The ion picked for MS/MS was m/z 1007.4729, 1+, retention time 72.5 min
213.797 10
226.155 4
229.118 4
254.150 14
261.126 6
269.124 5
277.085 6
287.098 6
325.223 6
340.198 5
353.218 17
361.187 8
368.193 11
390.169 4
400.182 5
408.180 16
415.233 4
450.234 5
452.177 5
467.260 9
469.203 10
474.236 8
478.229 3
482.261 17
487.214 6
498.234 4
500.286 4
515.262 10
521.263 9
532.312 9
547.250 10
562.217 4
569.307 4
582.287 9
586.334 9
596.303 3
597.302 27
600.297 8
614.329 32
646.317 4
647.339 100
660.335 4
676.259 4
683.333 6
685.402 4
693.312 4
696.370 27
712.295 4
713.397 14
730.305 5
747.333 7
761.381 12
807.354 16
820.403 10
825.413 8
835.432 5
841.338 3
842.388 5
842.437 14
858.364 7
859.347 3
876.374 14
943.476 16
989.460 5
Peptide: VNEGSLM(ox)EL
Probability correct: 45%
Other contenders: SINGDLM(ox)EL - 45%
Different peptides fit this precursor.
Fragment matches under the best match: y3-18 at 390.17, b4 at 400.18, y3 at 408.18, b5-18 at 469.20, b5 at 487.21, y4 at 521.26, b6-18 at 582.29, b6 at 600.30, b7-64 at 683.33, b7-17 at 730.31, b7 at 747.33, b8-18 at 858.36, b8-17 at 859.35, b8 at 876.37, p-64 at 943.48, p-18 at 989.46

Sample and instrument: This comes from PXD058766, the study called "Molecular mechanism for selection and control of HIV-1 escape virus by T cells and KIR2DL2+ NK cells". Species listed for the study: Homo sapiens and Human immunodeficiency virus 1. Sample conditions: strain: CD4.221-C*12:02; material: B lymphoblastoid cells; treatment: HIV-1 NL4-3 PolV472A infection; genotype: virus Pol V472A mutant; time: 3 days post infection; extract: HLA class I peptides (W6/32 immunoprecipitation); fraction: odd fraction pool. These peptides were analyzed without prior protease digestion. Instrument: Q Exactive HF.